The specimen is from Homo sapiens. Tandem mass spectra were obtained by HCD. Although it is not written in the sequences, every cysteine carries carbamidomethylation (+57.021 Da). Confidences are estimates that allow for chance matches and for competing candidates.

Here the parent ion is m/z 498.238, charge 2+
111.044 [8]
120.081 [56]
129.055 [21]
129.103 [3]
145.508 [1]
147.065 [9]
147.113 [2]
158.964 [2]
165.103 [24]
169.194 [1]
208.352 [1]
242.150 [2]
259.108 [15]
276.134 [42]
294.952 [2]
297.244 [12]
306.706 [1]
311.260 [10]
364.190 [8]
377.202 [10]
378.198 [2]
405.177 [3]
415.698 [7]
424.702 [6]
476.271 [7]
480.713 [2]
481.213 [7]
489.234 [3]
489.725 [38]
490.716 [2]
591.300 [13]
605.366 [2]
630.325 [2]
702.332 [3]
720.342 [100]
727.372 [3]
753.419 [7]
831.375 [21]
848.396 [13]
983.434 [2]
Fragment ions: 120.081 [Imm-F], 129.103 [y1-H2O], 147.113 [y1], 259.108 [b2-NH3], 276.134 [b2], 377.202 [y3], 405.177 [b3], 415.698 [y7-H2O²⁺], 424.702 [y7²⁺], 476.271 [y4], 489.234 [precursor-H2O²⁺], 489.725 [precursor-NH3²⁺], 591.300 [y5], 702.332 [y6-H2O], 720.342 [y6], 831.375 [y7-NH3], 848.396 [y7]
Proposed peptide: FQEDVTEK, 0.99
Mods: none; Chemical formula: C43H66N10O17; Cleavages seen: 6 of 7; Protein match: Myosin light chain kinase 3 (MYLK3, Q32MK0); Residues: 42-49; Species: Homo sapiens